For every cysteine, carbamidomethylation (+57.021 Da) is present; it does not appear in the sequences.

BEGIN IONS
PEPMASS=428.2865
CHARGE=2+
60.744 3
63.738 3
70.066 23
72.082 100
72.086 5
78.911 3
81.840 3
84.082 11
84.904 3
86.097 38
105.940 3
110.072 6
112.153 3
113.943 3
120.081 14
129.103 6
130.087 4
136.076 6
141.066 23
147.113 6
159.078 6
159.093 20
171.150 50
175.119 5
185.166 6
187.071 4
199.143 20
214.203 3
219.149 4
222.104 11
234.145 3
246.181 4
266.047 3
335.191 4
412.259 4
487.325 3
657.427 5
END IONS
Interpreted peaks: 147.11 y1, 246.18 y2, 487.33 y5, 657.43 y7, 199.14 b2, 129.10 y1-H2O, 130.09 y1-NH3, 171.15 a2, 72.08 imm(V), 84.08 imm(K-NH3), 86.10 imm(L/I)
Top hit: VVVAAGLVK
Confidence: high
PTMs: none | Calculated monoisotopic mass: 854.5589 Da | Precursor mass error: -0.6 ppm | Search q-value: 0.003 | Source protein: Uncharacterized protein (SMACR_03000, A0A8S8ZX57) | Protein positions: 470-478

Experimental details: The material is from Sordaria macrospora. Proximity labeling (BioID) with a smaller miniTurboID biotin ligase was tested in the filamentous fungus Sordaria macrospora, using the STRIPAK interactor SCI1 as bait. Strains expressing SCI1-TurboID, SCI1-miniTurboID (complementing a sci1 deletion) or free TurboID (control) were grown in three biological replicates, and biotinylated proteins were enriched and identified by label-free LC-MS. The protease used was trypsin. The peptides were measured on Q Exactive HF. Fragments with a clear isotope pattern were recalculated as singly charged ions.